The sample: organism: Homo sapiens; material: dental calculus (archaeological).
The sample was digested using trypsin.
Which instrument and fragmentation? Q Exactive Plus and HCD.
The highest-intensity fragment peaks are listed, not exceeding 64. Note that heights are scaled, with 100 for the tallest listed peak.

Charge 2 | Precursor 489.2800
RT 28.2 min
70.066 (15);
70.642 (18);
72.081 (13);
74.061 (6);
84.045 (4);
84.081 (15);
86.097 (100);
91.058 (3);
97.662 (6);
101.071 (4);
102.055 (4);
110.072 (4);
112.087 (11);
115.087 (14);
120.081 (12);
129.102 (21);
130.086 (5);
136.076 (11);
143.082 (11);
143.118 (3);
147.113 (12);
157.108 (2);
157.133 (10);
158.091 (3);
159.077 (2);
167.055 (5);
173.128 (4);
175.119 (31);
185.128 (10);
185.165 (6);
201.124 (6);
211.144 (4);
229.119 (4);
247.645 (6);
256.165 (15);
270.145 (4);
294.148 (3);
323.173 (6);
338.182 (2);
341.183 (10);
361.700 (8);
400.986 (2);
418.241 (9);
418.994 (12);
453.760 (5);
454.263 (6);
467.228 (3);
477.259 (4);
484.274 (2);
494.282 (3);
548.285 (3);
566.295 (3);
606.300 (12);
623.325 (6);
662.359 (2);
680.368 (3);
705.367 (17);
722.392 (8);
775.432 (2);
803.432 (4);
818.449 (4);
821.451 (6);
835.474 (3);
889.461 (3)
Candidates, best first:
1. AAIVEYRR (0.99)
Monoisotopic mass: 976.5454 Da | Precursor mass error: +0.0 ppm | Explained intensity: 61% | Bonds covered: 6 of 7 | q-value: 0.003 | Stretches of unproven order: Y6-R7
Explained peaks: 72.081 = imm. V, 84.045 = imm. E-H2O, 86.097 = imm. L/I, 102.055 = imm. E, 112.087 = imm. R-NH3, 115.087 = a2, 136.076 = imm. Y, 143.082 = b2, 157.108 = y1-H2O, 157.133 = internal AI-CO, 158.091 = y1-NH3, 175.119 = y1, 185.128 = internal AI, 201.124 = internal VE-CO, 229.119 = internal VE, 256.165 = b3, 361.700 = y5++, 418.241 = y6++, 453.760 = y7++, 477.259 = y3-NH3, 484.274 = b5, 494.282 = y3, 548.285 = internal VEYR, 606.300 = y4-NH3, 623.325 = y4, 705.367 = y5-NH3, 722.392 = y5, 803.432 = b7, 818.449 = y6-NH3, 835.474 = y6